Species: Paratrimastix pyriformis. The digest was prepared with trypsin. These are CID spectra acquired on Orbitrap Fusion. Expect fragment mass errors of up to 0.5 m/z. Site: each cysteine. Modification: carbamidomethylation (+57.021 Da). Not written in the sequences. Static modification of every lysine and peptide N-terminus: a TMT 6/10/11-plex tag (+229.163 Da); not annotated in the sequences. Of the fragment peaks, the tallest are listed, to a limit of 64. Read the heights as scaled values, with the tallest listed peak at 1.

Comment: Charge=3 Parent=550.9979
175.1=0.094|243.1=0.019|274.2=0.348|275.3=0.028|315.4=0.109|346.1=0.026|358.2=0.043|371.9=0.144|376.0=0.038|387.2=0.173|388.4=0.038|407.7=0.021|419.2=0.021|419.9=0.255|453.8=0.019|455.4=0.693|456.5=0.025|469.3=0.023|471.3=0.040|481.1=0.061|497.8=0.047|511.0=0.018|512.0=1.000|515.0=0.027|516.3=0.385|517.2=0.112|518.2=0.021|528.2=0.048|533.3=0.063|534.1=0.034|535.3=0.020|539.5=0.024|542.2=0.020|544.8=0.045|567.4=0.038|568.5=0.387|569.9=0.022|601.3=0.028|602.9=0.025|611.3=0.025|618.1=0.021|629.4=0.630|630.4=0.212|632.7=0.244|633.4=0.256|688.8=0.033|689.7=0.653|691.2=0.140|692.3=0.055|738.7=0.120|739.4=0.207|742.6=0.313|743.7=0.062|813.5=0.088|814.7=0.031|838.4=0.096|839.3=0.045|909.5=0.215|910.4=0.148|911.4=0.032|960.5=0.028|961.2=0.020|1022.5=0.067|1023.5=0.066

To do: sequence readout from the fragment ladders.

The precursor's neutral mass is 1649.972 Da, given m/z 550.9979 and charge 3+.

From a start of water plus a proton (19.018), the y ions read from the C-terminal end:
y1 175.1: +156.1 = R
y2 274.2: +99.1 = V
y3 387.2: +113.0 = L/I
y4 516.3: +129.1 = E
y5 629.4: +113.1 = L/I
y6 742.6: +113.2 = L/I
y7 813.5: +70.9 = A
y8 960.5: +147.0 = F
Final y -> MH+: 690.5 = unidentified residues

For the b series, read from the N-terminus and start from a proton (1.007):
b1 358.2: +357.2 = Q with the terminal +229.16
b2 471.3: +113.1 = L/I
b3 528.2: +56.9 = G
b4 691.2: +163.0 = Y
b5 838.4: +147.2 = F
b6 909.5: +71.1 = A
b7 1022.5: +113.0 = L/I

With a calculated mass of 1649.971 Da, QLGYFAIIELVR is the matched peptide. The masses do not tell L from I, so that choice is not read from the ladders.

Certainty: firm, 99%
Explained peaks: 512.0 (b7++), 455.4 (b6++), 689.7 (b10++), 629.4 (y5), 568.5 (b8++), 516.3 (y4), 274.2 (y2), 742.6 (y6), 419.9 (b5++), 632.7 (b9++), 909.5 (b6), 630.4 (y5 iso1), 739.4 (b11++), 387.2 (y3), 910.4 (b6 iso1), 371.9 (y6++), 691.2 (b4), 517.2 (y4 iso1), 315.4 (y5++), 838.4 (b5), 175.1 (y1), 813.5 (y7), 1022.5 (b7), 743.7 (y6 iso1), 692.3 (b4 iso1), 528.2 (b3), 839.3 (b5 iso1), 358.2 (b1), 471.3 (b2), 388.4 (y3 iso1), 814.7 (y7 iso1), 960.5 (y8), 611.3 (y5-H2O)